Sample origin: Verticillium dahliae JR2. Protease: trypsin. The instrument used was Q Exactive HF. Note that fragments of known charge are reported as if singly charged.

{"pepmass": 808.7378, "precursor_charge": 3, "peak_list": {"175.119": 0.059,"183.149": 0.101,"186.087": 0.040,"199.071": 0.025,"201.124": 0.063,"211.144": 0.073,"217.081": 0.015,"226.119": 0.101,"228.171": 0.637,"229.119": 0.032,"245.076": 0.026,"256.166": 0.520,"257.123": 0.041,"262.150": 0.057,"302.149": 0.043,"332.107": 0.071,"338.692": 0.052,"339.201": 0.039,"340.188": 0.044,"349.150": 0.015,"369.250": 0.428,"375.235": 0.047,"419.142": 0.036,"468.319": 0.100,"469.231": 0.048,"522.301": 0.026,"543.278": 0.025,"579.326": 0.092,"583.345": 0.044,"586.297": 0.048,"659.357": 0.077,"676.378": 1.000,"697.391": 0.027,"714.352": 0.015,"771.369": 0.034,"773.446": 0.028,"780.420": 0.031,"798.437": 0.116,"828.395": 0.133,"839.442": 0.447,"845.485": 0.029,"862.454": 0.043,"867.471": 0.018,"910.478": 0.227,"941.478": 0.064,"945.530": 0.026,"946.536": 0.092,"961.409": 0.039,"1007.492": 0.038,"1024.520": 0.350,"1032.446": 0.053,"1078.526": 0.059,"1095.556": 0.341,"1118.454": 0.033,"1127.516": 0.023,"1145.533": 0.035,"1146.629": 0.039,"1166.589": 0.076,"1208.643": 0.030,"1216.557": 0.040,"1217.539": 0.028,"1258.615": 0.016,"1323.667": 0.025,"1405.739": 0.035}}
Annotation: y1 +R 175.119, y2 +S 262.150, y3 +L 375.235, y4 +F 522.301, y5 +G 579.326, y6 +P 676.378, y6²⁺ 338.692, y7 +Y 839.442, y8 +A 910.478, y9 +N 1024.520, y10 +A 1095.556, y11 +I 1208.643, y12 +D 1323.667, b2 +(+57.02)-VV 256.166, b3 +L 369.250, b4 +V 468.319, b5 +D 583.345, b6 +N 697.391, b7 +T 798.437, y6-NH3 659.357, y9-NH3 1007.492, y10-NH3 1078.526, b7-H2O 780.420, a2 228.171, internal AN 186.087, internal SE-H2O 199.071, internal LS 201.124, internal SE 217.081, internal DI 229.119, internal ED 245.076, internal ANA 257.123, internal PGF 302.149, internal SED 332.107, internal NAY 349.150, internal SSED 419.142
Best candidate: (+57.02)-VVLVDNTSSEDIANAYPGFLSR 75%
Measured neutral mass: 2423.192 Da